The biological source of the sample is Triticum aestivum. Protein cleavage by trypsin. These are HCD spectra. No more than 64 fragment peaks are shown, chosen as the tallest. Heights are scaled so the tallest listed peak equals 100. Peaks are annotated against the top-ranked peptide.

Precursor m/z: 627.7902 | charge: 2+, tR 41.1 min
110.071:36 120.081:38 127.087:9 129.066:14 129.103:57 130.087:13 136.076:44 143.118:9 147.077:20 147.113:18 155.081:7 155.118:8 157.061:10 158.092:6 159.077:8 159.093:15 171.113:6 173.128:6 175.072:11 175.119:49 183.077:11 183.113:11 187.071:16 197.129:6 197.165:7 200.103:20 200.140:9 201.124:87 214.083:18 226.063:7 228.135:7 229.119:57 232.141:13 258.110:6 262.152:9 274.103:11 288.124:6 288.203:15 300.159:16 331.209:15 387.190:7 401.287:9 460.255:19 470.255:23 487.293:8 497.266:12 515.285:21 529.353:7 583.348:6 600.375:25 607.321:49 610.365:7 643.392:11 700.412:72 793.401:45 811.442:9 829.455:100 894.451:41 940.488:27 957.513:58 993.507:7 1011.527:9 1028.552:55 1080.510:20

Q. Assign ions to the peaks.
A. 120.081 = Imm-F; 147.077 = a2; 157.061 = b2-18; 158.092 = y1-17; 159.093 = Imm-W; 175.072 = b2; 175.119 = y1; 214.083 = b3-18; 232.141 = y2; 274.103 = internal SGE; 331.209 = y3; 460.255 = y4; 607.321 = y5; 793.401 = y6; 894.451 = y7; 1080.510 = y9

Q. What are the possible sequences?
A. SSGETWFEVGR (prob. 99%)

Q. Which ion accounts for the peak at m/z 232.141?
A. m/z 232.141, ion y2, the last 2 residues (GR), charge 1+.

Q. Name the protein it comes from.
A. poly(A)-specific ribonuclease (LOC123180866, A0A3B5YV34), residues 169 to 179 (shared; other genes: 3).

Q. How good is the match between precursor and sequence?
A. From the calculated m/z, 627.7911, an error of -1.4 ppm follows.

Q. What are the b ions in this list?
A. b2.